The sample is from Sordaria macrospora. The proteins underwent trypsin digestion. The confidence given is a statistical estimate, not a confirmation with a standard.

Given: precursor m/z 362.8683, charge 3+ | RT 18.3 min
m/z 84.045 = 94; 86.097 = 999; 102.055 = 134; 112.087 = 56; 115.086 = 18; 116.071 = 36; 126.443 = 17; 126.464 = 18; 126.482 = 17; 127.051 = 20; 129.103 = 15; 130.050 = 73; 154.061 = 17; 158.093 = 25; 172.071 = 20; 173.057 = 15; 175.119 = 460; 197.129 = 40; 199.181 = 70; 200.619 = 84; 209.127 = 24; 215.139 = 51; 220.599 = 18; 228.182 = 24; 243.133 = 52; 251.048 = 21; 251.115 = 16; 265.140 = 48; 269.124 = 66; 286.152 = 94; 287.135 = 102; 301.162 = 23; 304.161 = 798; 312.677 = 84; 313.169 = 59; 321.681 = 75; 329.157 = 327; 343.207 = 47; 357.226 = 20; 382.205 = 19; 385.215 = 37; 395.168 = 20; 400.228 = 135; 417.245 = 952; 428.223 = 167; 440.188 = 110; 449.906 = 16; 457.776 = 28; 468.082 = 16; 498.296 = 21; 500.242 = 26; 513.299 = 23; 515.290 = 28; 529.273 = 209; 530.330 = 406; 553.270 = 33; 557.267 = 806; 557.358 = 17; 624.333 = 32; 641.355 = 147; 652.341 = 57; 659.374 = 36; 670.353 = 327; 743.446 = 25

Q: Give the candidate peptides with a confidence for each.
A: GDRVELIER
Assignment confidence: high

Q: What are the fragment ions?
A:
  86.10 immonium L/I
  417.25 y3
  557.27 b5
  304.16 y2
  175.12 y1
  530.33 y4
  670.35 b6
  329.16 b3
  529.27 a5
  428.22 b4
  400.23 a4
  102.06 immonium E
  287.14 y2-NH3
  286.15 y2-H2O
  84.05 immonium E-H2O
  652.34 b6-H2O
  112.09 immonium R-NH3
  243.13 internal EL
  215.14 internal EL-CO
  659.37 y5
  515.29 y8²⁺
  457.78 y7²⁺
  158.09 y1-NH3
  209.13 y3²⁺
  513.30 y4-NH3
  301.16 a3
  173.06 b2

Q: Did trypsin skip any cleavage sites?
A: Cleavage was missed after R3, for a total of 1.

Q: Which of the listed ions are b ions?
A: b2, b3, b4, b5 and b6.